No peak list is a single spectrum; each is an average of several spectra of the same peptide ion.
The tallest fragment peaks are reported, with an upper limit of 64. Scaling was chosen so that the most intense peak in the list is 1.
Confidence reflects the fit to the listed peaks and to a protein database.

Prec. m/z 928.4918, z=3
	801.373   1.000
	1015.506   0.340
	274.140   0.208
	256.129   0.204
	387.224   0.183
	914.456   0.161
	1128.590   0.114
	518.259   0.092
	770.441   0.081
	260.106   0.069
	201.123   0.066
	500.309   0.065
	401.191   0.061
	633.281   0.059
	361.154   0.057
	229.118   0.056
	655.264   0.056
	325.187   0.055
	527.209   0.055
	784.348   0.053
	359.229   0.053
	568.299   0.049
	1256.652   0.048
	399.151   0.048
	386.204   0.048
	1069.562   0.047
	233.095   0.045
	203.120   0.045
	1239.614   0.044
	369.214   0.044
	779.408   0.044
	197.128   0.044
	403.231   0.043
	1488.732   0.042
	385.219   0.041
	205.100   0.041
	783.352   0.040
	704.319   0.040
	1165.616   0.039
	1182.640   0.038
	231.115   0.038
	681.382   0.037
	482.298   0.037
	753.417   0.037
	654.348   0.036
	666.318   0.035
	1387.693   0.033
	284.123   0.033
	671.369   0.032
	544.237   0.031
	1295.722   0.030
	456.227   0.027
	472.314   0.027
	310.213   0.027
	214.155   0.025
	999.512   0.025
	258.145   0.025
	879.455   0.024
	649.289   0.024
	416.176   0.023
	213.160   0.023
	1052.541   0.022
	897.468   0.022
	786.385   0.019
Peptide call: SSVILGNVGNQLLTMQITLPADDQQK
Assignment confidence: near certain
PTMs: none; Chemical formula: C119H203N33O41S; Matched intensity: 84%; Backbone bonds with an ion: 18 of 25; From protein: Inner membrane lipoprotein DcrB (dcrB, P0AEE1); Organism: Escherichia coli; Order not fixed by the main ion series: S1-V3, G6-N7, G9-Q11, Q24-K26
Fragment assignments: [(403.231, "y3"), (518.259, "y4"), (633.281, "y5"), (704.319, "y6"), (801.373, "y7"), (401.191, "y7 2+"), (914.456, "y8"), (1015.506, "y9"), (1128.590, "y10"), (1256.652, "y11"), (1387.693, "y12"), (1488.732, "y13"), (274.140, "b3"), (387.224, "b4"), (500.309, "b5"), (671.369, "b7"), (770.441, "b8"), (1069.562, "b11"), (1182.640, "b12"), (1295.722, "b13"), (258.145, "y2-NH3"), (385.219, "y3-H2O"), (386.204, "y3-NH3"), (783.352, "y7-H2O"), (784.348, "y7-NH3"), (1239.614, "y11-NH3"), (256.129, "b3-H2O"), (369.214, "b4-H2O"), (482.298, "b5-H2O"), (654.348, "b7-NH3"), (753.417, "b8-NH3"), (1052.541, "b11-NH3"), (1165.616, "b12-NH3"), (359.229, "a4"), (472.314, "a5"), (205.100, "int TM-CO"), (213.160, "int VI"), (233.095, "int TM"), (260.106, "int MQ"), (284.123, "int PAD"), (361.154, "int TMQ"), (399.151, "int PADD"), (527.209, "int PADDQ"), (655.264, "int PADDQQ")]

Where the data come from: The biological source of the sample is Escherichia coli. Peptides were fragmented with HCD.